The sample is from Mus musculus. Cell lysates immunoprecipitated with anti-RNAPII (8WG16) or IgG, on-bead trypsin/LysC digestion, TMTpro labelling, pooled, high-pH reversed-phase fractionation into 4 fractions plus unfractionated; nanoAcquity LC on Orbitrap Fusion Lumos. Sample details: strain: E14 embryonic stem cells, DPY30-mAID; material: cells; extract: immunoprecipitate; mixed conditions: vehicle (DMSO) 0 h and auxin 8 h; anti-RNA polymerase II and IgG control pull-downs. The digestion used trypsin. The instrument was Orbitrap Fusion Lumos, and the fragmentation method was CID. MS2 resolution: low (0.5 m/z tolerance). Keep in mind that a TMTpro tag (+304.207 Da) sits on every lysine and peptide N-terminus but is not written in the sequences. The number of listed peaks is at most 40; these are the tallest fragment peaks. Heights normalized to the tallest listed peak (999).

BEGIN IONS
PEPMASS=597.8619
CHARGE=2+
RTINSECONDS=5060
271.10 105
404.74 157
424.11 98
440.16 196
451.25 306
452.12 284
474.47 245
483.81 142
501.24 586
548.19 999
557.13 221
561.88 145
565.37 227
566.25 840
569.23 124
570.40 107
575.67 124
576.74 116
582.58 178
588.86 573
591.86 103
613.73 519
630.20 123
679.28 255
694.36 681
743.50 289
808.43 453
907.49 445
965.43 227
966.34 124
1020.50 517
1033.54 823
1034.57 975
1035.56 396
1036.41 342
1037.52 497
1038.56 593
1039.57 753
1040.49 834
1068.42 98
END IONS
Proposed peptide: FLQDVLR
Reliability: good
Mods: only the fixed ones | Monoisotopic mass: 1193.7093 Da | Mass error: -0.0 ppm | Explained intensity: 19% | Cleavages seen: 5 of 6 | Protein: DBF4-type zinc finger-containing protein 2 homolog (Zdbf2, Q5SS00) | Observed mass: 1193.709 Da
Identified fragments: 271.10: y2-NH3 | 424.11: a1 | 565.37: b2 | 588.86: p-H2O^2 | 630.20: y5 | 743.50: y6 | 808.43: b4 | 907.49: b5 | 1020.50: b6